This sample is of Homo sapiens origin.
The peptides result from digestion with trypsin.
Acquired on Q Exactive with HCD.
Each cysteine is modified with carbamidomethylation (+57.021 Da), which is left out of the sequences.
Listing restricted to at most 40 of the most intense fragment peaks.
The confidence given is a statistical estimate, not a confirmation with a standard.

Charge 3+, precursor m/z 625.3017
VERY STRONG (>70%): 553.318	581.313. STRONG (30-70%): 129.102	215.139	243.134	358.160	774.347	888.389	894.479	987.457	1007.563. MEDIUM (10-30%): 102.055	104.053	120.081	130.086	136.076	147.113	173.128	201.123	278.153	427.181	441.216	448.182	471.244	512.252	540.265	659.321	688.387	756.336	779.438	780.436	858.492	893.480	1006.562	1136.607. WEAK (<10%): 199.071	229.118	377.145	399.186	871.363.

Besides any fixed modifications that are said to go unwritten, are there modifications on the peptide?
No, nothing to report.

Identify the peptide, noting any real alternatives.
{"LEDLSESIVNDFAYMK": "near certain, 99%"}

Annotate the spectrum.
102.055 [Imm-E], 104.053 [Imm-M], 120.081 [Imm-F], 129.102 [y1-18], 130.086 [y1-17], 136.076 [Imm-Y], 147.113 [y1], 173.128 [int(LS-28)], 201.123 [int(LS)], 215.139 [a2], 229.118 [int(DL)], 243.134 [b2], 278.153 [y2], 358.160 [b3], 377.145 [int(NDF)], 441.216 [y3], 448.182 [int(NDFA)], 471.244 [b4], 512.252 [y4], 540.265 [b5-18], 659.321 [y5], 756.336 [b7-18], 774.347 [b7], 871.363 [y7-17], 888.389 [y7], 987.457 [y8]

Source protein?
Transmembrane emp24 domain-containing protein 10 (TMED10, P49755), residues 154 to 169.

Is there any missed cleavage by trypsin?
Zero missed sites.